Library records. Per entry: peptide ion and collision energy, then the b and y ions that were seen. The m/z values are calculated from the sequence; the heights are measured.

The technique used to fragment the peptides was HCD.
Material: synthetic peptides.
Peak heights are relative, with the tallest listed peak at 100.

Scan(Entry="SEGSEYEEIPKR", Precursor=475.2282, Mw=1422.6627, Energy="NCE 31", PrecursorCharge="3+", data={400.267: (100, "y3"), 771.436: (61, "y6"), 642.393: (54, "y5"), 217.082: (52, "b2"), 934.499: (41, "y7"), 604.301: (38, "y10++"), 513.351: (30, "y4"), 467.753: (28, "y7++"), 175.119: (22, "y1"), 274.103: (18, "b3"), 532.275: (9, "y8++"), 575.791: (8, "y9++"), 386.222: (7, "y6++"), 1063.542: (6, "y8"), 303.214: (5, "y2"), 200.637: (2, "y3++"), 257.179: (2, "y4++")})

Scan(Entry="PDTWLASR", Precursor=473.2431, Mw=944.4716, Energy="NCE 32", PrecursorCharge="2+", data={848.426: (100, "y7"), 733.399: (98, "y6"), 446.272: (65, "y4"), 213.087: (63, "b2"), 632.352: (55, "y5"), 333.188: (35, "y3"), 314.135: (28, "b3"), 175.119: (13, "y1"), 262.151: (9, "y2"), 500.214: (4, "b4"), 316.679: (2, "y5++"), 613.298: (1, "b5")})

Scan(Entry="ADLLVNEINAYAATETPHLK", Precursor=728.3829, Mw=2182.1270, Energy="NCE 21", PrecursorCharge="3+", data={885.955: (100, "y16++"), 836.420: (95, "y15++"), 300.155: (63, "b3"), 413.239: (44, "b4"), 942.497: (33, "y17++"), 512.308: (28, "b5"), 714.878: (18, "y13++"), 779.399: (12, "y14++"), 494.309: (11, "y4"), 896.484: (9, "y8"), 825.446: (9, "y7"), 967.521: (9, "y9"), 595.356: (6, "y5"), 658.336: (6, "y12++"), 187.071: (5, "b2"), 999.039: (5, "y18++"), 724.399: (4, "y6"), 1130.584: (4, "y10"), 755.393: (4, "b7"), 1315.664: (4, "y12"), 1053.557: (3, "b10"), 626.351: (2, "b6"), 448.745: (2, "y8++"), 565.796: (2, "y10++"), 147.113: (2, "y1"), 1201.621: (2, "y11"), 260.197: (1, "y2"), 868.477: (1, "b8"), 601.314: (1, "y11++"), 1056.552: (1, "y19++"), 982.520: (1, "b9"), 397.256: (1, "y3"), 1287.658: (1, "b12"), 1428.748: (1, "y13"), 1358.695: (1, "b13"), 1216.621: (1, "b11"), 362.703: (1, "y6++"), 298.182: (1, "y5++")})